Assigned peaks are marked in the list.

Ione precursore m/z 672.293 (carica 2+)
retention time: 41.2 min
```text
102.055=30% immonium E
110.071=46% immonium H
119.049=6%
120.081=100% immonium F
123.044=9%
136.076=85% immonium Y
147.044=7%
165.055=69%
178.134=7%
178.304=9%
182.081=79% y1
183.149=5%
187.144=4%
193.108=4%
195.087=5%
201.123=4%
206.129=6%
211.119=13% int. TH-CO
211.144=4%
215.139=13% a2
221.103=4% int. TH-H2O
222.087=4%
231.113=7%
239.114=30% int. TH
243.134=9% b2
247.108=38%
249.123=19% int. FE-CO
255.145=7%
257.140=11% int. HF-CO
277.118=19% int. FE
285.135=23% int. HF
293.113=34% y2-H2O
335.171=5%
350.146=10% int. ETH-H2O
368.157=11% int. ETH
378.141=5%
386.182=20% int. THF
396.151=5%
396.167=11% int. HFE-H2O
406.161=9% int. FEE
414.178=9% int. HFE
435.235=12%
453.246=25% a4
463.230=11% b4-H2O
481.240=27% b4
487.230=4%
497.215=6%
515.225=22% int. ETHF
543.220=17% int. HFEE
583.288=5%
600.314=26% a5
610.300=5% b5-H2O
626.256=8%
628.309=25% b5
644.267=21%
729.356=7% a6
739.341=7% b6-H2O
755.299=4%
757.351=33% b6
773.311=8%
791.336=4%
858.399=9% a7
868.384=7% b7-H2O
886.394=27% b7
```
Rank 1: LETHFEEFEY
Chance of being right: 0.99
Calculated monoisotopic mass: 1342.5717 Da
Bonds covered: 6 of 9
Peptide ends: one end was not made by the enzyme
Stretches of unproven order: L1-E2, T3-H4, F8-E9

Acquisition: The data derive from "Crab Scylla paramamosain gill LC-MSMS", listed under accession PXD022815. The specimen is from Scylla paramamosain. The peptides result from digestion with trypsin. Fragmentation: HCD; instrument: Orbitrap Fusion Lumos.